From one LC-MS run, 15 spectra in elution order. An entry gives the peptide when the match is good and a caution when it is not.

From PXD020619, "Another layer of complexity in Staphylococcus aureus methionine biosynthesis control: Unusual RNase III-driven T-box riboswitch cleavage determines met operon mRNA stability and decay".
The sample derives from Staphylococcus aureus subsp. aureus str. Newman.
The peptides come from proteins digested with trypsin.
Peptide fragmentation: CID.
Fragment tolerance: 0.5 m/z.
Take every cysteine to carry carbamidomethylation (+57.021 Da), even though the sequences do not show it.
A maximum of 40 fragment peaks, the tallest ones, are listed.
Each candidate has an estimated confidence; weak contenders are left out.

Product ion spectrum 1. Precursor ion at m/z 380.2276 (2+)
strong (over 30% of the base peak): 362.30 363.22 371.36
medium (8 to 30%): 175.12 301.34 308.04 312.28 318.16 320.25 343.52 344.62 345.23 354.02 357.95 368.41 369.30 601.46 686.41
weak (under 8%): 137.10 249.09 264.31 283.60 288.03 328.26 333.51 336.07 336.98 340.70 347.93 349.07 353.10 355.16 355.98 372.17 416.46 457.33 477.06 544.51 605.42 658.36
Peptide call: ASAINKR - 0.25; else KTNGAIR - 0.05
More than one peptide fits the precursor and some of the fragments.
Observed mass: 758.441 Da
Peak identities, taking the likeliest candidate: {"y1": 175.12, "y5": 601.46, "y5++": 301.34, "b5": 457.33, "precursor-H2O++": 371.36}

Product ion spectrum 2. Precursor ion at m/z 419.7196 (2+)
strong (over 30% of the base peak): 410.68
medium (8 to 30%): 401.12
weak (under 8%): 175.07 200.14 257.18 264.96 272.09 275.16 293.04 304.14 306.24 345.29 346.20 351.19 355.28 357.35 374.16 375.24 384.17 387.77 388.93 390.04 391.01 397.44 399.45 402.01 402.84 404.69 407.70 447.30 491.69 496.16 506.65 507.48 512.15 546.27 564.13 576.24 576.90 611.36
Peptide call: EYVGDKK - 0.90
Mods: none; Theoretical neutral mass: 837.4232 Da; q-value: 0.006; Source protein: Uncharacterized protein (NWMN_0651, A0A0H3K7G8); Position in protein: 61-67; Protein's organism: Staphylococcus aureus; Observed mass: 837.425 Da
Peak identities: {"y3": 390.04, "y4": 447.30, "y6++": 355.28, "b5": 564.13, "b3-H2O": 374.16, "precursor-H2O++": 410.68}

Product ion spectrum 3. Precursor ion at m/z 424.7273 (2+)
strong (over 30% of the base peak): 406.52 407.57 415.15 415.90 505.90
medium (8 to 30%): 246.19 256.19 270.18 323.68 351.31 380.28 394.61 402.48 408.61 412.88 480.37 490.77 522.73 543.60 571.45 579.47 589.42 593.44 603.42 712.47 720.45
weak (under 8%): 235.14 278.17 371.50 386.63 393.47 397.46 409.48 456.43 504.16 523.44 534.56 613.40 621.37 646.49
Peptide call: no peptide assigned
Observed mass: 847.440 Da

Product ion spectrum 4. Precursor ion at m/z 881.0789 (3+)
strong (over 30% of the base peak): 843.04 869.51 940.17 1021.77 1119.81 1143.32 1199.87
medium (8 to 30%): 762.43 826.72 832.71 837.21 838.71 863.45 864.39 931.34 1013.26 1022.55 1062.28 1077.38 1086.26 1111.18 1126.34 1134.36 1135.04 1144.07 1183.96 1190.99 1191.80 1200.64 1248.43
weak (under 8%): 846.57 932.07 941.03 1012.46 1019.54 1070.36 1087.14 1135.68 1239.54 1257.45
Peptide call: DEQNIIRYDMSEYQKEHEVSK - 0.60
Observed mass: 2640.215 Da
Peak identities: {"y18++": 1135.04, "y20+++": 843.04, "b7": 869.51, "b20++": 1248.43, "b20+++": 832.71, "y16-H2O++": 1012.46, "y16++ or b16++": 1021.77}

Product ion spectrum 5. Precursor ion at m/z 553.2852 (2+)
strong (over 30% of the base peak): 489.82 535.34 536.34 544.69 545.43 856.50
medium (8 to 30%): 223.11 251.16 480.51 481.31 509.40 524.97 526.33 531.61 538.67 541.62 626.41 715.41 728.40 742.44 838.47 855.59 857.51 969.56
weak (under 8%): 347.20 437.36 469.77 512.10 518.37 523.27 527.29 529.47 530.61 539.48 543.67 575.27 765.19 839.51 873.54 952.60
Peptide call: unknown
Observed mass: 1104.556 Da

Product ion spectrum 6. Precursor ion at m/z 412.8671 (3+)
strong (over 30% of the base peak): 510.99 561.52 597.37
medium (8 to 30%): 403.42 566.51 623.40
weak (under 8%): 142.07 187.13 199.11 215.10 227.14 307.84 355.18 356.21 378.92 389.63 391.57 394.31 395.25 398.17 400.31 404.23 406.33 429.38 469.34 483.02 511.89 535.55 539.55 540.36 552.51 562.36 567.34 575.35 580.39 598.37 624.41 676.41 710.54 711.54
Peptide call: not identified
Observed mass: 1235.579 Da

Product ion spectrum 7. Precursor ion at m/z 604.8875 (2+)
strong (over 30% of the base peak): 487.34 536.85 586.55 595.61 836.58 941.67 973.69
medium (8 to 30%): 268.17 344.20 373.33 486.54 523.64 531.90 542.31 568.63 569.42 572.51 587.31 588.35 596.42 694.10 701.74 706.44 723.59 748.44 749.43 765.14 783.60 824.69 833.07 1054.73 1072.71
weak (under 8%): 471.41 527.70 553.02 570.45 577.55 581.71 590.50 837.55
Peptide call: no peptide assigned
Observed mass: 1207.760 Da

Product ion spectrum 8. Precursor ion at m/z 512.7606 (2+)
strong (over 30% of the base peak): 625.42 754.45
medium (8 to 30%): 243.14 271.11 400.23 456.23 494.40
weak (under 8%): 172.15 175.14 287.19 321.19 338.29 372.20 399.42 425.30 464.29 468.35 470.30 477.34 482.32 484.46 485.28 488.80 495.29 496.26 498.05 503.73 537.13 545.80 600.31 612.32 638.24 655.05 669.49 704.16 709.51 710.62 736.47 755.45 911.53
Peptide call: NALTEAMFK - 0.30
Observed mass: 1023.507 Da
Peak identities: {"y3": 425.30, "y5": 625.42, "y8++": 456.23, "b4": 400.23, "y6-NH3": 709.51, "a3": 271.11, "precursor-H2O++": 503.73, "y6-NH3 iso1": 710.62}

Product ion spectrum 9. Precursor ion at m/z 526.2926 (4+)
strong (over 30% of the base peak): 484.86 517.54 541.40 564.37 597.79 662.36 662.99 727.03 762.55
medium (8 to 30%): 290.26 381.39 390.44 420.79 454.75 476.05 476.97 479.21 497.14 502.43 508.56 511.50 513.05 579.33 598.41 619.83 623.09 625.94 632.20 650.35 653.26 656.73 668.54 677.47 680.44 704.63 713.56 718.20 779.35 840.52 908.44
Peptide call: no peptide assigned
Observed mass: 2101.141 Da

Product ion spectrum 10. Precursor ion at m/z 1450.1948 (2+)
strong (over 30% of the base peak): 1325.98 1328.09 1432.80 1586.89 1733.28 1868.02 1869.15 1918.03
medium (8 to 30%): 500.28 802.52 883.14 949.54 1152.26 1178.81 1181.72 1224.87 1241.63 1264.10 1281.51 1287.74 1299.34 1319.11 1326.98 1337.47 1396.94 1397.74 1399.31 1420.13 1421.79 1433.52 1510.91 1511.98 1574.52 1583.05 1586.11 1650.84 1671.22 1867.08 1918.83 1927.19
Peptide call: none found
Observed mass: 2898.375 Da

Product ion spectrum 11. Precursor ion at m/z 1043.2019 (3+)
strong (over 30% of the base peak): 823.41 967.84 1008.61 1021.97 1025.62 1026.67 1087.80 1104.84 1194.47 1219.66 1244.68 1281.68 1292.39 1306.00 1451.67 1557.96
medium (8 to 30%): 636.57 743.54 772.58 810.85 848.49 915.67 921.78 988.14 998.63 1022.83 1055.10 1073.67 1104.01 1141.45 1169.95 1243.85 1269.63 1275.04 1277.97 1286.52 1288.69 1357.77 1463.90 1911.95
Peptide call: unassigned
Observed mass: 3126.584 Da

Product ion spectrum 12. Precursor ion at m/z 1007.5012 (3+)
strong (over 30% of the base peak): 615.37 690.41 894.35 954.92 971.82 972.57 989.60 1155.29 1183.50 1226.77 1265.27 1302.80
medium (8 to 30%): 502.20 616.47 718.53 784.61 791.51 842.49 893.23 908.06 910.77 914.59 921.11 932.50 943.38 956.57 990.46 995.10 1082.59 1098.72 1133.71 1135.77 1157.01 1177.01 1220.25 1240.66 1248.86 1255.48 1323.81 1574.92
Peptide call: no reliable match
Observed mass: 3019.482 Da

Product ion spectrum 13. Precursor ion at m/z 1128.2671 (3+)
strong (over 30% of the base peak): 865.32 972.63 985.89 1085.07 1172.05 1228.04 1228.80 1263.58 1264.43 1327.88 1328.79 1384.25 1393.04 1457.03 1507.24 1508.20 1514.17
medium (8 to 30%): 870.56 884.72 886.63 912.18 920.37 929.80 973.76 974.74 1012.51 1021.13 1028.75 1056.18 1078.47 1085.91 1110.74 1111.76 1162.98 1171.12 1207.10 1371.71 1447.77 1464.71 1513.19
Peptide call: unidentified
Observed mass: 3381.779 Da

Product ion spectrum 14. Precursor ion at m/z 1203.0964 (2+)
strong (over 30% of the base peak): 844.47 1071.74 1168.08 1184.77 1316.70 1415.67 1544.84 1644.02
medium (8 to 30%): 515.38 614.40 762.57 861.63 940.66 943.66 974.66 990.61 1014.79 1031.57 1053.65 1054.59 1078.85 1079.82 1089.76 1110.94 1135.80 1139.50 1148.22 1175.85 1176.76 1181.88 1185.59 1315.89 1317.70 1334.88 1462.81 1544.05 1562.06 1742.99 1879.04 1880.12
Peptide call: no confident match
Observed mass: 2404.178 Da

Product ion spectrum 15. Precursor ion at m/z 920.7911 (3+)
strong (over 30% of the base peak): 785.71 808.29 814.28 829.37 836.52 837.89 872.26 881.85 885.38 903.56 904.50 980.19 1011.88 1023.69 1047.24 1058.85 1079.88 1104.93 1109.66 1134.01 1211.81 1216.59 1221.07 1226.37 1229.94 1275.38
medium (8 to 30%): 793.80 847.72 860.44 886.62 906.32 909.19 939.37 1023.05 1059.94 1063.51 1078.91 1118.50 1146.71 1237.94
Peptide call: none found
Observed mass: 2759.351 Da